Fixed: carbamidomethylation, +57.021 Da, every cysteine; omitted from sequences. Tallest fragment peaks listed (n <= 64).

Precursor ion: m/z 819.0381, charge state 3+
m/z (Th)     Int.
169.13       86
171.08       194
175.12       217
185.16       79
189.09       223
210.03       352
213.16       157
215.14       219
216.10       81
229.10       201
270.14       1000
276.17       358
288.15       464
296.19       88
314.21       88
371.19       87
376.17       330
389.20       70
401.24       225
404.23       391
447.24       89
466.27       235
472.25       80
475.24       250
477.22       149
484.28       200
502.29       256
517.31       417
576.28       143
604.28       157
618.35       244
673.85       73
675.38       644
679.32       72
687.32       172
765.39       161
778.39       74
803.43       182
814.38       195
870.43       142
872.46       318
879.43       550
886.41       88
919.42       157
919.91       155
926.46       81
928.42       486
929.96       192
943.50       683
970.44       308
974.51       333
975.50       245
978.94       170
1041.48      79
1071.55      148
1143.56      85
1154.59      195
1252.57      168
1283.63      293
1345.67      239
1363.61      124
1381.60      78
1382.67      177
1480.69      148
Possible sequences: {"STVLTPMFVET(+79.97)QAS(+79.97)QGTLQTR": "99%"}
Mods: phosphorylation on T11 and phosphorylation on S14 | Monoisotopic mass: 2454.0903 Da | Precursor error: +0.9 ppm | Neutral mass: 2454.092 Da | Residues whose order the peaks leave open: S1-T2, P6-Q12
Identified fragments: b2-H2O 171.08; y1 175.12; internal-VL-CO 185.16; b2 189.09; internal-VL 213.16; internal-LT 215.14; internal-PM 229.10; b3-H2O 270.14; y2 276.17; b3 288.15; internal-TVL-H2O 296.19; internal-TVL 314.21; internal-PMF 376.17; b4 401.24; y3 404.23; y9-H3PO4++ 472.25; internal-PMFV 475.24; internal-TPMF 477.22; b5-H2O 484.28; b5 502.29; y4 517.31; internal-PMFVE 604.28; y5 618.35; y6 675.38; y7 803.43; y14-H3PO4++ 814.38; y8-H3PO4 872.46; y16-H3PO4++ 928.42; y9-H3PO4 943.50; y8 970.44; y17-H3PO4++ 978.94; y9 1041.48; y10-H3PO4 1071.55; y11-H3PO4 1252.57; y12-H3PO4 1381.60; y13-H3PO4 1480.69

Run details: Sample origin: Homo sapiens. The study asks which proteins from human cell-free extracts bind a structured single-stranded DNA template containing hairpins during primer extension, and how they affect DNA synthesis. Proteins bound to the template were analysed by proteomics, including conditions with DNA-PKcs inhibition and with double-stranded oligos that sequester the DNA-PK complex. The experiment used Q Exactive as its mass spectrometer.